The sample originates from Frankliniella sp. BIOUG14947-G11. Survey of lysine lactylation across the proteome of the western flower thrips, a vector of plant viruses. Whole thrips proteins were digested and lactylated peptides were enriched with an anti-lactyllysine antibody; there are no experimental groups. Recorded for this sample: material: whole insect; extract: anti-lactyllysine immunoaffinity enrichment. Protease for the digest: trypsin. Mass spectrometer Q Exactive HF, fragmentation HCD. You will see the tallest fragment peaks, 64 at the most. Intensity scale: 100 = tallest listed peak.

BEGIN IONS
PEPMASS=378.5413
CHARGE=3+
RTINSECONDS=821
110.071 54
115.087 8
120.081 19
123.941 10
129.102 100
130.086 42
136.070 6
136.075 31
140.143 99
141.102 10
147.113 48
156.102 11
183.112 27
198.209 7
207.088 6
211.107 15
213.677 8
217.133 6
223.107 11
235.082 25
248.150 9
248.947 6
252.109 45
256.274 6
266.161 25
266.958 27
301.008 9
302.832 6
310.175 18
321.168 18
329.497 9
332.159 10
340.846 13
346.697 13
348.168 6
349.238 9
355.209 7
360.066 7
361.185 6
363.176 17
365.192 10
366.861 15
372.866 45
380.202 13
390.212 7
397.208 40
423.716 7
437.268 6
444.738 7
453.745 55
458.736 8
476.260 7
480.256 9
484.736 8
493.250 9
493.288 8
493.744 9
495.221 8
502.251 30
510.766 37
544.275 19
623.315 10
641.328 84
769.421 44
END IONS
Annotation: 110.071: imm H, 120.081: imm F, 129.102: y1-H2O, 130.086: y1-NH3, 136.075: imm Y, 147.113: y1, 211.107: b2-NH3, 252.109: int. NH, 266.161: int. HK, 302.832: y7³⁺, 310.175: y2, 321.168: y5²⁺, 332.159: int. PFS, 340.846: y8³⁺, 348.168: b3-NH3, 365.192: b3, 372.866: prec-NH3³⁺, 380.202: int. NHK, 397.208: y3, 444.738: y7-H2O²⁺, 453.745: y7²⁺, 476.260: b4-NH3, 493.288: b4, 495.221: int. PFSY, 502.251: y8-NH3²⁺, 510.766: y8²⁺, 544.275: y4, 623.315: y5-H2O, 641.328: y5, 769.421: y6
Suggested sequence: LNHKPFSYK - 0.99
Chemical formula: C54H80N14O13; Calculated monoisotopic mass: 1132.6029 Da; Mass error: -0.8 ppm; Explained intensity: 66%; Bond coverage: 8 of 8; Source protein: Allergen Cr-PI-like (LOC113214392, A0A6J1TCU3); Neutral mass: 1132.602 Da